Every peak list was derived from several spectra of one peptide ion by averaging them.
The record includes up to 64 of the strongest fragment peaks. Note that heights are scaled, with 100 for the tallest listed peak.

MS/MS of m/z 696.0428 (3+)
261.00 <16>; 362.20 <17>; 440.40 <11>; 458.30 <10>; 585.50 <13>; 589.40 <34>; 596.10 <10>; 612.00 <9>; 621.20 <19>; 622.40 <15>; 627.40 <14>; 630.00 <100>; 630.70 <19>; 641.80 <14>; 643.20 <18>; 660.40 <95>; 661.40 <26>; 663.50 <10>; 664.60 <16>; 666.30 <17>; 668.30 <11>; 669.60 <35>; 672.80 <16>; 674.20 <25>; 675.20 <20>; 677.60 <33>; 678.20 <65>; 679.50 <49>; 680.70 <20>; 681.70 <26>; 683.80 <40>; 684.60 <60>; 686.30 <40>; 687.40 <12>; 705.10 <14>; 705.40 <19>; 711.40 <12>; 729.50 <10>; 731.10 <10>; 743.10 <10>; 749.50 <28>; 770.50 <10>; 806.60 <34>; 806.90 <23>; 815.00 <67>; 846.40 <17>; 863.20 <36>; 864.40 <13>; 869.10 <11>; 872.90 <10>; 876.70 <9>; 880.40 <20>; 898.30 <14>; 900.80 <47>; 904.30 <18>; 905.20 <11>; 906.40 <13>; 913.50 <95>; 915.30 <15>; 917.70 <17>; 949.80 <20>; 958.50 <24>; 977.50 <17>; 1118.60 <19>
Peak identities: y(2) +NK 261.00 | y(3) +T 362.20 | y(5) +NL 589.40 | y(6) +A 660.40 | y(8) +SV 846.40 | y(9) +A 917.70 | y(15) 2+ 729.50 | y(17) 2+ +GN 815.00 | y(19) 2+ +TV 915.30 | y(20) 2+ +S 958.50 | b(5) 458.30 | b(10) 898.30 | b(13) 2+ +DGV 585.50 | b(14) 2+ +A 621.20 | b(15) 2+ +S 664.60 | b(17) 2+ +VA 749.50 | b(18) 2+ +N 806.60 | b(19) 2+ +L 863.20 | b(20) 2+ +T 913.50 | b(8)-NH3 711.40 | b(10)-H2O 880.40 | b(16)-H2O 2+ 705.10 | y(6) iso1 661.40
Best hit: GISTVGNVAVDGVASVANLTNK
Reliability: 0.99
PTMs: none | Monoisotopic mass: 2085.1066 Da | Explained intensity: 41% | Backbone bonds with an ion: 13 of 21 | Protein match: Uncharacterized protein PYUK71.03c (SPAPYUK71.03c, Q9UT00) | Residues: 1186-1207

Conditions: The analysed material came from Schizosaccharomyces pombe. Note that fragmentation was by CID. MS2 resolution: low (0.5 m/z tolerance).